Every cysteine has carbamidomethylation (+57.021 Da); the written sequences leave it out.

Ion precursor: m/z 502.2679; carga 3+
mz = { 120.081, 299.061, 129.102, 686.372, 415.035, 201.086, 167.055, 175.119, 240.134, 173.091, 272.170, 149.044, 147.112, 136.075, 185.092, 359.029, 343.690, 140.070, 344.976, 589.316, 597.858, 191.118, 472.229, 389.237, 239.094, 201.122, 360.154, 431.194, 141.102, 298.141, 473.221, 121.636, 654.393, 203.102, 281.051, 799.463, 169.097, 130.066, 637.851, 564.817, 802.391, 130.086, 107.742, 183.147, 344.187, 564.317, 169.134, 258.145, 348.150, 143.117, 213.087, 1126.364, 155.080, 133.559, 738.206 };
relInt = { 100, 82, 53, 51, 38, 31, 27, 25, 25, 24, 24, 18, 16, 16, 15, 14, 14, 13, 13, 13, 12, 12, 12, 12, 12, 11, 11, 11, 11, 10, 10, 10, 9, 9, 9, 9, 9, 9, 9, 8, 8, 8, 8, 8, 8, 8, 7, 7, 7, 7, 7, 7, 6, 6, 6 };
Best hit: ETFAEKLPAEIEK (99%)
Modified residues: none | Molecular formula: C68H109N15O23 | Error: -0.1 ppm | Intensity explained: 40% | Cleavages seen: 7 of 12 | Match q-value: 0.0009 | Species: Aspergillus brasiliensis
Annotation:
Imm-F	120.081
y(1)-H2O	129.102
y(2)-NH3 2+	130.066
y(1)-NH3	130.086
y(1)	147.112
a(2)	203.102
b(2)-H2O	213.087
y(2)-H2O	258.145
PAE internal	298.141
y(6) 2+	343.690
b(3)-H2O	360.154
y(3)	389.237
b(4)-H2O	431.194
y(10) 2+	564.317
y(10) 2+ isotope	564.817
y(5)	589.316
y(11) 2+	637.851
y(6)	686.372
y(7)	799.463
b(7)-NH3	802.391

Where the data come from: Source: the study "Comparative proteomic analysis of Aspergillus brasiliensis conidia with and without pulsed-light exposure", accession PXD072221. Origin (species): Aspergillus brasiliensis CBS 101740. Sample conditions: strain: CBS 101740; material: conidia; treatment: pulsed light; dose: 1.24 J/cm2. Cleavage enzyme: trypsin. The instrument in this experiment was Q Exactive HF.